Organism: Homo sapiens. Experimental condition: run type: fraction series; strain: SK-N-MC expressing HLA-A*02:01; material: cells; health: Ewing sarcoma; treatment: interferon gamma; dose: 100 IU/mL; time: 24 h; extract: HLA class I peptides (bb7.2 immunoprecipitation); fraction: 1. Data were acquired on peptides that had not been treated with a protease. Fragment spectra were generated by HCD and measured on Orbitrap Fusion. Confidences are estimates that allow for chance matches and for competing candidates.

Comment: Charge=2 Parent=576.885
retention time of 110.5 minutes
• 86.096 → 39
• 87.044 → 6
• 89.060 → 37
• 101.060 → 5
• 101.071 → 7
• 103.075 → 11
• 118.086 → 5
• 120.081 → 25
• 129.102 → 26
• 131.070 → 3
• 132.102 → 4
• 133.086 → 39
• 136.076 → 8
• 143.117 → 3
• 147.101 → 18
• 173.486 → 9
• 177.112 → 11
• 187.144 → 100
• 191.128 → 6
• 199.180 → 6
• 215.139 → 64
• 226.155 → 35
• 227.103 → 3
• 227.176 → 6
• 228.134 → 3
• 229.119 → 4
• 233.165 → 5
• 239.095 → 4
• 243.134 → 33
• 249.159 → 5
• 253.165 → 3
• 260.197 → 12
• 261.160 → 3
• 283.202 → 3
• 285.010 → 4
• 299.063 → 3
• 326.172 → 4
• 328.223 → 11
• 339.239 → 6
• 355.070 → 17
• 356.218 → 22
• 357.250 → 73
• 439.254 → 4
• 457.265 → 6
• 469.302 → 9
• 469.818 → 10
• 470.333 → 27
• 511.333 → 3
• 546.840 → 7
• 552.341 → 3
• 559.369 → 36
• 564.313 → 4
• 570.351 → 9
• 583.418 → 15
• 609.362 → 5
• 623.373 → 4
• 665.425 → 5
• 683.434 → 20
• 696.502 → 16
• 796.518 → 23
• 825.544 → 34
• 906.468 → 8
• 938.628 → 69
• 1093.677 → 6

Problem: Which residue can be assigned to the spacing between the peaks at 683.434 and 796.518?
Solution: Gap of 113.084 observed, consistent with residue mass 113.084 for leucine or isoleucine (L/I).

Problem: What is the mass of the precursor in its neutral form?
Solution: That works out to 1151.755 Da: (m/z − 1.00728) × 2.

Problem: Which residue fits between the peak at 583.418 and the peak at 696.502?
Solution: The two peaks differ by 113.084; this matches leucine or isoleucine (L/I), residue mass 113.084.

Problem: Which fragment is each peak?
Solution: imm L/I 86.10, y1 132.10, a2 187.14, int LI-CO 199.18, b2 215.14, int PK 226.16, int LI 227.18, int IE 243.13, y2 260.20, b3 328.22, y3-H2O 339.24, int LIE 356.22, y3 357.25, b4-H2O 439.25, b4 457.27, int LIEL 469.30, y8(2+) 469.82, y4 470.33, b9(2+) 511.33, b5-H2O 552.34, b5 570.35, y5 583.42, b6-H2O 665.43, b6 683.43, y6 696.50, b7 796.52, y7 825.54, y8 938.63

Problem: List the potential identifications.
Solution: TLIELLLPKL (prob. 99%)

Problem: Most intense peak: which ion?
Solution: Peak at m/z 187.144, assigned a2: the first 2 residues (TL), charge 1+, minus CO.